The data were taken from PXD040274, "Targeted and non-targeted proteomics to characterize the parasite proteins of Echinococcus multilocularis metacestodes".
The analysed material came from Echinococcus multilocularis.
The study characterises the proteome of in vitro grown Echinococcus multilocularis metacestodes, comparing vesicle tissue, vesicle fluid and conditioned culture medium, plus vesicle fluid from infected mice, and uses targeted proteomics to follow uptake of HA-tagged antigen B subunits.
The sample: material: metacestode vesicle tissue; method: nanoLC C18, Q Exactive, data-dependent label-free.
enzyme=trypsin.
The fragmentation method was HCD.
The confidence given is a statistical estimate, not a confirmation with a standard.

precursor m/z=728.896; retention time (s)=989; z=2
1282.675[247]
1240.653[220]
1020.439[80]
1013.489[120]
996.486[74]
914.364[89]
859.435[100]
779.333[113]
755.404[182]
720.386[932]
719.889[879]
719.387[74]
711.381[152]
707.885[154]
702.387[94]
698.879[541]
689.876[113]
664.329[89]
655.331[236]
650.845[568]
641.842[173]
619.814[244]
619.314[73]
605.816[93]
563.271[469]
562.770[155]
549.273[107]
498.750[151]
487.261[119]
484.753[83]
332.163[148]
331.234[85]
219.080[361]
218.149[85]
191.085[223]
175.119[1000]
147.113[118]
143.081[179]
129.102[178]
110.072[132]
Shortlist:
#1 IIQERDEELRR, good
Calculated monoisotopic mass: 1455.7794 Da | Matched intensity: 41% | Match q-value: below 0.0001 | Neutral mass: 1455.777 Da | Order taken from the database: I1-E4, R5-D6, L9-R10
Matched peaks: y1 = 175.119 | y7 2+ = 487.261 | b10 2+ = 641.842 | y5 = 702.387 | p-H2O 2+ = 719.889 | p-NH3 2+ = 720.386 | b6 = 755.404 | b8 = 1013.489 | b10 = 1282.675